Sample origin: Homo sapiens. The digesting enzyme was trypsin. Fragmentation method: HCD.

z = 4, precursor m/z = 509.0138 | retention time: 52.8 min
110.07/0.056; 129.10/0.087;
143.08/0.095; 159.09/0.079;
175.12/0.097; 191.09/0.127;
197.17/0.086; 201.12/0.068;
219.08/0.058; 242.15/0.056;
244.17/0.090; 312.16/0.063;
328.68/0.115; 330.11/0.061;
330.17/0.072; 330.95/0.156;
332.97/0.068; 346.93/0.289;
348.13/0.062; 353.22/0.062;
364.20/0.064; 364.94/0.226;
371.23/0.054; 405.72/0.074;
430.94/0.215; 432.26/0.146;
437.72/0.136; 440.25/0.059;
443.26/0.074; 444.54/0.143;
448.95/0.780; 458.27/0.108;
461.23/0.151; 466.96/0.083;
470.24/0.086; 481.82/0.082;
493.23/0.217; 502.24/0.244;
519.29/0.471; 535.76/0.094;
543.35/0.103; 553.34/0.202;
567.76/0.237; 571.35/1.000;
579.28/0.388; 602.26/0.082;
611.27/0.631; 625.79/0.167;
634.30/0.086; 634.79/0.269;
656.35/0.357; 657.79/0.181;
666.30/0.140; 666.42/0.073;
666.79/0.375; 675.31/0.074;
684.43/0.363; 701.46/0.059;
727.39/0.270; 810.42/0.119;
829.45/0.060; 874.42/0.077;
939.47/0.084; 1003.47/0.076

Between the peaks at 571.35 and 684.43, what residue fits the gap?
Between the peaks lies a gap of 113.08, matching leucine or isoleucine (L/I), for which the residue mass is 113.08.

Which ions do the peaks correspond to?
175.12,y1
432.26,y4
519.29,y5
656.35,y6
328.68,y6(2+)
727.39,y7
364.20,y7(2+)
874.42,y8
437.72,y8(2+)
1003.47,y9
502.24,y9(2+)
567.76,y10(2+)
611.27,y11(2+)
675.31,y12(2+)
371.23,b3
458.27,b4
571.35,b5
684.43,b6
810.42,y8-CH4SO
405.72,y8-CH4SO(2+)
939.47,y9-CH4SO
470.24,y9-CH4SO(2+)
493.23,y9-H2O(2+)
535.76,y10-CH4SO(2+)
579.28,y11-CH4SO(2+)
666.30,y12-H2O(2+)
666.79,y12-NH3(2+)
353.22,b3-H2O
440.25,b4-H2O
553.34,b5-H2O
666.42,b6-H2O
543.35,a5
191.09,internal SM-CO
201.12,internal SL
219.08,internal SM
242.15,internal LQ
312.16,internal LES-H2O
330.11,internal SME-H2O
330.17,internal LES
348.13,internal SME
443.26,internal LESL
110.07,imm. H

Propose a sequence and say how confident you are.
{"KLESLLQSMEM(+15.99)AHSGSLR": "secure, 99%"}